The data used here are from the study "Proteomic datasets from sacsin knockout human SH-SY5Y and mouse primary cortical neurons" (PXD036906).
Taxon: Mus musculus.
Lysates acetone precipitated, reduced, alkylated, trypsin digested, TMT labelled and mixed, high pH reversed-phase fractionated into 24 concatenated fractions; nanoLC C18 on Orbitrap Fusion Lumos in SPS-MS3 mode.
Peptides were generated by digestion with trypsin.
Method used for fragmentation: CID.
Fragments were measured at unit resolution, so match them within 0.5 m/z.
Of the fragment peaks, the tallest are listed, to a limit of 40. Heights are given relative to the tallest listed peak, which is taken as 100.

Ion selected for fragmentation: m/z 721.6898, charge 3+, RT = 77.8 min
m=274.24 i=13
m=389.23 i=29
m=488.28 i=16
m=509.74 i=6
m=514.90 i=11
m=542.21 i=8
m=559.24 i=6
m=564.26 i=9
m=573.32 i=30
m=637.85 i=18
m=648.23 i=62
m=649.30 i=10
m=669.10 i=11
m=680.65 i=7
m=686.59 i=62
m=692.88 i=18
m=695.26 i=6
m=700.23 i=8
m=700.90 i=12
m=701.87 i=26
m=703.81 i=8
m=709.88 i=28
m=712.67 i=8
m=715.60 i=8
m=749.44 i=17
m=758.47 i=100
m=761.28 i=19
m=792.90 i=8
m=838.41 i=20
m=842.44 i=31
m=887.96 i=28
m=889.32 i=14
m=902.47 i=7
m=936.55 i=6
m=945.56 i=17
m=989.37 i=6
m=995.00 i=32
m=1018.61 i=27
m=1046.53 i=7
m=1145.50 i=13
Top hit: (+229.16)-SPQSN(+0.98)GTSGVEQIC(+57.02)VDVR (prob. 90%)
PTMs: a TMT 6/10/11-plex tag on the N-terminus, deamidation on N5 and carbamidomethylation on C14
Elemental formula: C85[13C]4H148N25[15N]O34S
Monoisotopic mass: 2162.0477 Da
Mass error: -0.0 ppm
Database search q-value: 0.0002
Species: Mus musculus
Order taken from the database: S1-Q3, S4-T7
Ion assignments:
m=274.24 i=13 <y2>
m=389.23 i=29 <y3>
m=488.28 i=16 <y4>
m=509.74 i=6 <y8(2+)>
m=514.90 i=11 <b9-18(2+)>
m=542.21 i=8 <b3>
m=559.24 i=6 <y9(2+)>
m=564.26 i=9 <b10-18(2+)>
m=573.32 i=30 <b10(2+)>
m=637.85 i=18 <b11(2+)>
m=648.23 i=62 <y5>
m=649.30 i=10 <y5 isotope>
m=669.10 i=11 <none>
m=680.65 i=7 <none>
m=686.59 i=62 <none>
m=692.88 i=18 <b12-18(2+)>
m=695.26 i=6 <none>
m=700.23 i=8 <none>
m=700.90 i=12 <none>
m=701.87 i=26 <none>
m=703.81 i=8 <none>
m=709.88 i=28 <none>
m=712.67 i=8 <none>
m=715.60 i=8 <none>
m=749.44 i=17 <b13-18(2+)>
m=758.47 i=100 <b13(2+)>
m=761.28 i=19 <y6>
m=792.90 i=8 <none>
m=838.41 i=20 <b14(2+)>
m=842.44 i=31 <none>
m=887.96 i=28 <b15(2+)>
m=889.32 i=14 <y7>
m=902.47 i=7 <b7>
m=936.55 i=6 <b16-18(2+)>
m=945.56 i=17 <b16(2+)>
m=989.37 i=6 <b8>
m=995.00 i=32 <b17(2+)>
m=1018.61 i=27 <y8>
m=1046.53 i=7 <b9>
m=1145.50 i=13 <b10>